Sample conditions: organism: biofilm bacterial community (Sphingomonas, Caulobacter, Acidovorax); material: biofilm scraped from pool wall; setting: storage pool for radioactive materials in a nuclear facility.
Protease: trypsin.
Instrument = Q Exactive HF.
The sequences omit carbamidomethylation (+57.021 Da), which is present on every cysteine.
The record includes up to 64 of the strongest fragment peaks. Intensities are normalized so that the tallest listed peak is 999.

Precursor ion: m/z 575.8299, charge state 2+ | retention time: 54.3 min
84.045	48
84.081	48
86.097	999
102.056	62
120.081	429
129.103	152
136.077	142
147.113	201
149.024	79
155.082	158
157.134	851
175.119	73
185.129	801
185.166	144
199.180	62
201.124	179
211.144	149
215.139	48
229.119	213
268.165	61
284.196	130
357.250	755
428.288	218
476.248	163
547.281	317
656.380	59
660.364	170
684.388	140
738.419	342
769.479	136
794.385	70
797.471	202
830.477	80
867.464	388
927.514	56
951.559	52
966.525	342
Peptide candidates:
1. ALVEYFAPLK - 99%
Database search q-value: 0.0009
Neutral mass: 1149.645 Da
Annotation:
- 84.045: E-H2O immonium
- 84.081: K-NH3 immonium
- 86.097: L/I immonium
- 102.056: E immonium
- 120.081: F immonium
- 129.103: y1-H2O
- 136.077: Y immonium
- 147.113: y1
- 157.134: a2
- 185.129: b2
- 201.124: VE-CO internal
- 211.144: PL internal
- 229.119: VE internal
- 284.196: b3
- 357.250: y3
- 428.288: y4
- 738.419: y6
- 867.464: y7
- 966.525: y8